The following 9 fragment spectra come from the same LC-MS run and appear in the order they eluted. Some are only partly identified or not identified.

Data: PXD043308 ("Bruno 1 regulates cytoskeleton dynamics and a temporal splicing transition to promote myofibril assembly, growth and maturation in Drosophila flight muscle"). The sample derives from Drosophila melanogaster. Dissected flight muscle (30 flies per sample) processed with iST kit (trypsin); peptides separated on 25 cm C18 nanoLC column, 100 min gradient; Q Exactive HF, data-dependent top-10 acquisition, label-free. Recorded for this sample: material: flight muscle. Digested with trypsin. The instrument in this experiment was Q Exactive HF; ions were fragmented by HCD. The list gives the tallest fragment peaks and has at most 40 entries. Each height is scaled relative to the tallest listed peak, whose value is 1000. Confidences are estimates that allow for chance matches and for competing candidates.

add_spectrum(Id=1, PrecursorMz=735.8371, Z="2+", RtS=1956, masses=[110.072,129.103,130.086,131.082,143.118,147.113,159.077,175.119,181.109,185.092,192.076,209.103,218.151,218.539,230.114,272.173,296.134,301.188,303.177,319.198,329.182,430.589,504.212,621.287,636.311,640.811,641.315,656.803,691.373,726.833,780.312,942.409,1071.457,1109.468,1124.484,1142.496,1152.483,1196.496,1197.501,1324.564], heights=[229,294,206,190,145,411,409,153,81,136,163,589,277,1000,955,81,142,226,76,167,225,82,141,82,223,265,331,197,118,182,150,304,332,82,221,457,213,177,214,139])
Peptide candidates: {"SAAVAEGGDAVAETAK + an aluminium ion in place of three protons (+23.958 Da) (site open)": "90%"}
Ions assigned: 147.113 [y(1)], 218.151 [y(2)], 319.198 [y(3)], 942.409 [y(10)], 1071.457 [y(11)], 1142.496 [y(12)], 621.287 [y(13)²⁺], 656.803 [y(14)²⁺], 159.077 [b(2)], 230.114 [b(3)], 329.182 [b(4)], 1152.483 [b(13)], 1324.564 [b(15)], 129.103 [y(1)-H2O], 130.086 [y(1)-NH3], 301.188 [y(3)-H2O], 1124.484 [y(12)-H2O], 131.082 [a(2)], 726.833 [p-H2O²⁺]

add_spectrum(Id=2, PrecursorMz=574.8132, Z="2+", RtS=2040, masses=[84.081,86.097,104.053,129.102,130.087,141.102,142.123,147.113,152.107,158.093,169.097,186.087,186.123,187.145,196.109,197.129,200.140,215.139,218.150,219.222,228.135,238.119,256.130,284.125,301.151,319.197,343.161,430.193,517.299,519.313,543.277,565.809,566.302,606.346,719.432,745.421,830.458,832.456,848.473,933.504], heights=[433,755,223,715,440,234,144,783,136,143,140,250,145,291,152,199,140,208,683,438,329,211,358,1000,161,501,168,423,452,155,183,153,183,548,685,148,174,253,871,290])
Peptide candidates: {"DK(cam)ELSSITAK": "65%", "(cam)-DKELSSITAK": "10%", "other": "25%"}
Localization is not certain.
Ions assigned, assuming the first: 147.113 [y(1)], 218.150 [y(2)], 319.197 [y(3)], 519.313 [y(5)], 606.346 [y(6)], 719.432 [y(7)], 848.473 [y(8)], 517.299 [y(9)²⁺], 301.151 [b(2)], 430.193 [b(3)], 543.277 [b(4)], 129.102 [y(1)-H2O], 130.087 [y(1)-NH3], 200.140 [y(2)-H2O], 830.458 [y(8)-H2O], 284.125 [b(2)-NH3], 565.809 [p-H2O²⁺], 566.302 [p-NH3²⁺], 187.145 [int IT-CO], 197.129 [int IT-H2O], 215.139 [int IT], 84.081 [immonium K-NH3], 86.097 [immonium L/I]

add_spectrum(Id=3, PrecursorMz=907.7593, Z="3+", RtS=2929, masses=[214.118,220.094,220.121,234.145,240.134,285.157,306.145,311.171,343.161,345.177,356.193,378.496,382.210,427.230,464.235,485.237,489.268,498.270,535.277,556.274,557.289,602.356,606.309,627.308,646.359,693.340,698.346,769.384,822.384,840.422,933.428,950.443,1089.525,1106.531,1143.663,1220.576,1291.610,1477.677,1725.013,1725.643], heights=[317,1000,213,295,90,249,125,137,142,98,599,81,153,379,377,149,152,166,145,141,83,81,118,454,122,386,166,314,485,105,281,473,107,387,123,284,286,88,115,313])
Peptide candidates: {"AAAAAAAEAAASTTNGEANGVQESAATESK with an M+1 precursor": "85%", "AAAAAAAEAAASTTN(deam)GEANGVQESAATESK": "15%"}
The extra dalton could be deamidation or an isotope peak.
Ions assigned, assuming the first: 234.145 [y(2)], 464.235 [y(4)], 535.277 [y(5)], 606.309 [y(6)], 693.340 [y(7)], 822.384 [y(8)], 950.443 [y(9)], 1106.531 [y(11)], 1220.576 [y(12)], 1291.610 [y(13)], 1477.677 [y(15)], 214.118 [b(3)], 285.157 [b(4)], 356.193 [b(5)], 427.230 [b(6)], 498.270 [b(7)], 627.308 [b(8)], 698.346 [b(9)], 769.384 [b(10)], 840.422 [b(11)], 345.177 [y(3)-H2O], 343.161 [int AAAE]

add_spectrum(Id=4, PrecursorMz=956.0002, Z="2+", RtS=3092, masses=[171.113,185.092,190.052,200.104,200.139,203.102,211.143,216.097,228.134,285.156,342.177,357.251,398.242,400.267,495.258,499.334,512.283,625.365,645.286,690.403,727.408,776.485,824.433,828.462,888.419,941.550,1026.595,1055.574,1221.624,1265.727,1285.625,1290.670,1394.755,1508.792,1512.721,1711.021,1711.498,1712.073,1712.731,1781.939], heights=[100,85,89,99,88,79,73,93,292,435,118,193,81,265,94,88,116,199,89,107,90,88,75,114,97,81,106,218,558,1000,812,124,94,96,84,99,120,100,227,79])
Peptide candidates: {"TTAQNEPINLTNANAPIK with an M+1 precursor": "98%"}
Ions assigned: 357.251 [y(3)], 727.408 [y(7)], 828.462 [y(8)], 941.550 [y(9)], 1055.574 [y(10)], 1265.727 [y(12)], 1394.755 [y(13)], 1508.792 [y(14)], 203.102 [b(2)], 645.286 [b(6)], 185.092 [b(2)-H2O]

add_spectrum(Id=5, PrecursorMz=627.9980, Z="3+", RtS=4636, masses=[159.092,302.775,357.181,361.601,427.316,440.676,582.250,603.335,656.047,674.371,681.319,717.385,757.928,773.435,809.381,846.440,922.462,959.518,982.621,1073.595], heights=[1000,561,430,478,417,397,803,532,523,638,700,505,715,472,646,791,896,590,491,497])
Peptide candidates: {"HSEEVVQLWVAVLEDK with an M+1 precursor": "90%"}
Ions assigned: 603.335 [y(5)], 674.371 [y(6)], 773.435 [y(7)], 959.518 [y(8)], 582.250 [b(5)], 681.319 [b(6)], 809.381 [b(7)], 922.462 [b(8)], 159.092 [immonium W]

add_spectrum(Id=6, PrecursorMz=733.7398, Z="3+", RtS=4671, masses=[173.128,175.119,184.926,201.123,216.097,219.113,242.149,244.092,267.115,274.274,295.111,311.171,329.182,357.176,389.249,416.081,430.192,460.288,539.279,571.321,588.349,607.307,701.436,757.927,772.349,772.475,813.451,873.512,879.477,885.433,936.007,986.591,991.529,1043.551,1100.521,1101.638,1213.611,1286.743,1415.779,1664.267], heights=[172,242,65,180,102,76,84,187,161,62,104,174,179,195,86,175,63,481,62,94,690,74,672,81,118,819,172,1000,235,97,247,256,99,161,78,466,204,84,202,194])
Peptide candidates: {"LSQLDQVEK(cam)DLTALQATIR": "90%"}
Ions assigned: 175.119 [y(1)], 389.249 [y(3)], 460.288 [y(4)], 588.349 [y(5)], 701.436 [y(6)], 772.475 [y(7)], 873.512 [y(8)], 986.591 [y(9)], 1101.638 [y(10)], 1286.743 [y(11)], 1415.779 [y(12)], 757.927 [y(13)²⁺], 879.477 [y(15)²⁺], 936.007 [y(16)²⁺], 1043.551 [y(18)²⁺], 201.123 [b(2)], 329.182 [b(3)], 1213.611 [b(10)], 607.307 [b(10)²⁺], 571.321 [y(5)-NH3], 813.451 [y(14)-NH3²⁺], 991.529 [y(17)-NH3²⁺], 311.171 [b(3)-H2O], 539.279 [b(5)-H2O], 173.128 [a(2)], 216.097 [int SQ], 242.149 [int QL], 244.092 [int DQ], 357.176 [int QLD], 430.192 [int EK(cam)D]

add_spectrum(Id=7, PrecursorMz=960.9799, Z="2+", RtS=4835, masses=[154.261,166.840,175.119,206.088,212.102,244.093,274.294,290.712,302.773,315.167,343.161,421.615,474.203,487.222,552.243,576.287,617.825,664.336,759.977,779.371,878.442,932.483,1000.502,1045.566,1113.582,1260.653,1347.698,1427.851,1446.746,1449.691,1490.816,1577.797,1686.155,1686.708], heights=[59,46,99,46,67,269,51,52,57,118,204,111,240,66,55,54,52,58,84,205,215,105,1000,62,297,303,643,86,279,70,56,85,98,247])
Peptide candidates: {"AGDVMVSFLPLAHMFER with an M+1 precursor": "99%"}
Ions assigned: 175.119 [y(1)], 1000.502 [y(8)], 1113.582 [y(9)], 1260.653 [y(10)], 1347.698 [y(11)], 1446.746 [y(12)], 1577.797 [y(13)], 244.093 [b(3)], 343.161 [b(4)], 474.203 [b(5)], 315.167 [a(4)]

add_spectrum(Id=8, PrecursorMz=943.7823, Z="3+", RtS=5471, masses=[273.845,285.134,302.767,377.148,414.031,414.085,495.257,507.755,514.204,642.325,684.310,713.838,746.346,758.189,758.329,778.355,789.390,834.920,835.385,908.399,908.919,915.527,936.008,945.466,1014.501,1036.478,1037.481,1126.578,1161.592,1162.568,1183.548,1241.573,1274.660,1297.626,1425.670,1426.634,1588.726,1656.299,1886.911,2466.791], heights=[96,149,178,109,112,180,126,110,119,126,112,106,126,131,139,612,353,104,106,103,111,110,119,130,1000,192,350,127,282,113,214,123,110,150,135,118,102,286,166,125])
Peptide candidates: {"NDFHGLM(ox)LPSIYEIFPQFFFNSK plus a sodium ion in place of a proton (+21.982 Da), site not determined": "90%"}
Ions assigned: 495.257 [y(4)], 642.325 [y(5)], 789.390 [y(6)], 1014.501 [y(8)], 507.755 [y(8)²⁺], 1161.592 [y(9)], 1274.660 [y(10)], 1425.670 [y(11)], 1588.726 [y(12)], 377.148 [b(3)], 514.204 [b(4)], 684.310 [b(6)], 778.355 [b(13)²⁺], 1241.573 [b(20)²⁺], 285.134 [int FH]

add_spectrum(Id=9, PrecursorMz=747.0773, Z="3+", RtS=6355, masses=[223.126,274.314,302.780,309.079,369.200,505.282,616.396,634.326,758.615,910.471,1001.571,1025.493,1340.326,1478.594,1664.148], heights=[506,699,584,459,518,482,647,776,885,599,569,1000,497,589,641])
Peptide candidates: {"LFLNLLTDAIVDYLEMQVK with an M+1 precursor": "90%"}
Ions assigned: 505.282 [y(4)], 634.326 [y(5)], 910.471 [y(7)], 1025.493 [y(8)], 1001.571 [b(9)]